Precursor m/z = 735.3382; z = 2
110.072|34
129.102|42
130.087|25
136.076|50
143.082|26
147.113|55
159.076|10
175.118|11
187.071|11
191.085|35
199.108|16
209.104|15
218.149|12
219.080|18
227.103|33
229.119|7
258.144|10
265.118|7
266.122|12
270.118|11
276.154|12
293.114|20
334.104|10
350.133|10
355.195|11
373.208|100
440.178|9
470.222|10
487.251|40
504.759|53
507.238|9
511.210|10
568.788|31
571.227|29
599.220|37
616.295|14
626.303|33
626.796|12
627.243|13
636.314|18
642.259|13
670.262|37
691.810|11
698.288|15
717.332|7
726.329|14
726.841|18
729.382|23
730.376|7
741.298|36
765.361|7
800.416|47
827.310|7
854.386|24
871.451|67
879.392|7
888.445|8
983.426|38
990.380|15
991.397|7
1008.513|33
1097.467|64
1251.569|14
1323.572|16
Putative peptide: SMDGAHAALENPEK (confidence 99%)
Chemical formula: C60H96N18O23S
Calculated mass: 1468.6616 Da
Intensity explained: 76%
Cleavages seen: 11 of 13
Species: Ectocarpus siliculosus
Order not shown by the fragments: S1-M2, G4-A5
Fragment ions:
110.072|34 = H immonium
129.102|42 = y1-H2O
130.087|25 = y1-NH3
136.076|50 = ?
143.082|26 = internal AA
147.113|55 = y1
159.076|10 = ?
175.118|11 = ?
187.071|11 = ?
191.085|35 = a2
199.108|16 = internal PE-CO
209.104|15 = internal AH
218.149|12 = ?
219.080|18 = b2
227.103|33 = internal PE
229.119|7 = ?
258.144|10 = y2-H2O
265.118|7 = ?
266.122|12 = internal GAH
270.118|11 = ?
276.154|12 = y2
293.114|20 = ?
334.104|10 = b3
350.133|10 = ?
355.195|11 = y3-H2O
373.208|100 = y3
440.178|9 = ?
470.222|10 = y4-NH3
487.251|40 = y4
504.759|53 = y9²⁺
507.238|9 = ?
511.210|10 = ?
568.788|31 = y11²⁺
571.227|29 = a6
599.220|37 = b6
616.295|14 = y5
626.303|33 = y12²⁺
626.796|12 = ?
627.243|13 = ?
636.314|18 = ?
642.259|13 = ?
670.262|37 = b7
691.810|11 = ?
698.288|15 = ?
717.332|7 = ?
726.329|14 = parent-H2O²⁺
726.841|18 = ?
729.382|23 = y6
730.376|7 = ?
741.298|36 = b8
765.361|7 = ?
800.416|47 = y7
827.310|7 = ?
854.386|24 = b9
871.451|67 = y8
879.392|7 = ?
888.445|8 = ?
983.426|38 = b10
990.380|15 = ?
991.397|7 = ?
1008.513|33 = y9
1097.467|64 = b11
1251.569|14 = ?
1323.572|16 = b13

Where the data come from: Sample source (organism): Ectocarpus siliculosus. Conditions of this sample: strain: Ec32; material: histones from isolated nuclei; extract: acid-extracted histones, SDS-PAGE gel band, protease digest. Cleavage enzyme: trypsin. Fragmentation by HCD; spectra measured on Q Exactive HF-X.